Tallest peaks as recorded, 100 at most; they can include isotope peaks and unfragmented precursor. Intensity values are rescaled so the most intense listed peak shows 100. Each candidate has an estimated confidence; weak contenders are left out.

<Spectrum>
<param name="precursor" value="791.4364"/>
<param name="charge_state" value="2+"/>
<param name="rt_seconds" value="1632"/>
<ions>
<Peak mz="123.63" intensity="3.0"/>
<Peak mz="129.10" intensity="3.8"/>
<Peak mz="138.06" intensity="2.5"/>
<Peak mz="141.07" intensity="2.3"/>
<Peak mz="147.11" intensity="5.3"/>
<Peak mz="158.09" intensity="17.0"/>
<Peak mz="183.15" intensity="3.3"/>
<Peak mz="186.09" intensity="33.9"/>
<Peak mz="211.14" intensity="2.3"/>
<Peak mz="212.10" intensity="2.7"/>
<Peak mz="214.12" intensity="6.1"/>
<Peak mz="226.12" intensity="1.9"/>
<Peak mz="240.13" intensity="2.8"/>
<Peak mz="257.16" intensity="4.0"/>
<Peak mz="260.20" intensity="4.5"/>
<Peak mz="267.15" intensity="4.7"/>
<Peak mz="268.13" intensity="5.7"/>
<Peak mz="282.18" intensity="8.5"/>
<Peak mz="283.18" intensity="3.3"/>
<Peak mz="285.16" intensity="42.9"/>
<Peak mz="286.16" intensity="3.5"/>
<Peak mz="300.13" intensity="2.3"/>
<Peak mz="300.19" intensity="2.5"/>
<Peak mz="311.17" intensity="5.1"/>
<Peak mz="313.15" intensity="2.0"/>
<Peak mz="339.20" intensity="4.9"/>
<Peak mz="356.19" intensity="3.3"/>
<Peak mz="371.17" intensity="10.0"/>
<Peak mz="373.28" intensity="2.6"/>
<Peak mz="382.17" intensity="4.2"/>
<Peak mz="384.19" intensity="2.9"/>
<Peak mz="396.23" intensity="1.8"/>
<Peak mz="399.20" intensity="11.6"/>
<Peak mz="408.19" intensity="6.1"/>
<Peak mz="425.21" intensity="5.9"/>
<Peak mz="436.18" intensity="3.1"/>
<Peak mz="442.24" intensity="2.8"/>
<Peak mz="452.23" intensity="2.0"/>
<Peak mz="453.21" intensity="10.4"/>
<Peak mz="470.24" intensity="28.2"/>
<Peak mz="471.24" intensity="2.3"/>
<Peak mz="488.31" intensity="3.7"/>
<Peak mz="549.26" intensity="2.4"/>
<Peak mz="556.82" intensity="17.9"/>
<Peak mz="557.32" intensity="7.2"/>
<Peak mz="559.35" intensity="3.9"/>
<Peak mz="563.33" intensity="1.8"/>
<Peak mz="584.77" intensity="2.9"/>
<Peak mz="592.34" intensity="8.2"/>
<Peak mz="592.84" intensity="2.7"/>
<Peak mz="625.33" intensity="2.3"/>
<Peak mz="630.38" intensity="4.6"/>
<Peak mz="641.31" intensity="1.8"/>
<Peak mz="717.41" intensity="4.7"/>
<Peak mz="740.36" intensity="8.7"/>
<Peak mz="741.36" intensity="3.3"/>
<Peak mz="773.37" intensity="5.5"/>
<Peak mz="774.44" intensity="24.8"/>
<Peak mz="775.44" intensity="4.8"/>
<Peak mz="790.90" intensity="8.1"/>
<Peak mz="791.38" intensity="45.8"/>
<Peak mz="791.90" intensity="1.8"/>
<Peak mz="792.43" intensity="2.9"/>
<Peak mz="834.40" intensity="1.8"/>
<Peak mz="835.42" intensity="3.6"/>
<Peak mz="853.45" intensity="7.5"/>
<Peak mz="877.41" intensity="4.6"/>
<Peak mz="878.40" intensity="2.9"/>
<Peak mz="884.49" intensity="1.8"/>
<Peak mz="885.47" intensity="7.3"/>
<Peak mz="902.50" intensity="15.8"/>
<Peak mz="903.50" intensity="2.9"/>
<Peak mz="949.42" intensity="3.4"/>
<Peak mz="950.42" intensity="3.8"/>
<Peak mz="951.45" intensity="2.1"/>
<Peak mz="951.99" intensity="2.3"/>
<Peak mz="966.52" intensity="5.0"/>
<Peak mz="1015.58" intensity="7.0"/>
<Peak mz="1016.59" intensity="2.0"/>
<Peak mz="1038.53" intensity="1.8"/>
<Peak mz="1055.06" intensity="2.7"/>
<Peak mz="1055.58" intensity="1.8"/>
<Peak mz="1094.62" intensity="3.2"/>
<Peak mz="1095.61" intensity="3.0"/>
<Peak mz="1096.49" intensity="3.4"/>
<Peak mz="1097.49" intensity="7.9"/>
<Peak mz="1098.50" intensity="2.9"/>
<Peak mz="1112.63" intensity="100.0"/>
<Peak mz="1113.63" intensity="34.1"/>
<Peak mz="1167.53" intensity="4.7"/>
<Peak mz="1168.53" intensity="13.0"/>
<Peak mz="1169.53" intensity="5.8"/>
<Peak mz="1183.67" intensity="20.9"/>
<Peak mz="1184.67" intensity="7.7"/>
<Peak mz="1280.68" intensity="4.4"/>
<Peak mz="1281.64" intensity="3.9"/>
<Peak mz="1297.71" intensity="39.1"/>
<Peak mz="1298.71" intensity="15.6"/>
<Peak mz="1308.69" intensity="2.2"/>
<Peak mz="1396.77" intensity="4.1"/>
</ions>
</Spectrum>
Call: NAVNAPIQGSAADIIK - 99%
Calculated mass: 1580.8522 Da; Protein match: DNA polymerase I (polA, F0RC33); Taxon: Cellulophaga lytica
Peak annotations: 147.11 y1, 260.20 y2, 373.28 y3, 488.31 y4, 559.35 y5, 630.38 y6, 717.41 y7, 774.44 y8, 902.50 y9, 1015.58 y10, 1112.63 y11, 556.82 y11++, 1183.67 y12, 592.34 y12++, 1297.71 y13, 1396.77 y14, 186.09 b2, 285.16 b3, 399.20 b4, 470.24 b5, 129.10 y1-H2O, 884.49 y9-H2O, 885.47 y9-NH3, 1094.62 y11-H2O, 1280.68 y13-NH3, 267.15 b3-H2O, 268.13 b3-NH3, 382.17 b4-NH3, 452.23 b5-H2O, 453.21 b5-NH3, 158.09 a2, 257.16 a3, 442.24 a5, 183.15 int PI-CO, 211.14 int PI, 214.12 int VN, 282.18 int API, 339.20 int PIQ, 356.19 int AVNA, 396.23 int NAPI, 283.18 int API 13C, 286.16 b3 13C, 471.24 b5 13C, 557.32 y11++ 13C, 592.84 y12++ 13C, 775.44 y8 13C, 903.50 y9 13C, 1016.59 y10 13C, 1113.63 y11 13C, 1184.67 y12 13C, 1298.71 y13 13C

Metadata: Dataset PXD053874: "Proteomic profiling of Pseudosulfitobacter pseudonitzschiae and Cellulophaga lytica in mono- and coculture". Species listed for the study: Cellulophaga lytica and Pseudosulfitobacter pseudonitzschiae. Sample details: material: cells from agar colonies; medium: RMAR agar (1.2% agar). enzyme=trypsin. Instrument = Orbitrap Exploris 480; fragmentation = HCD.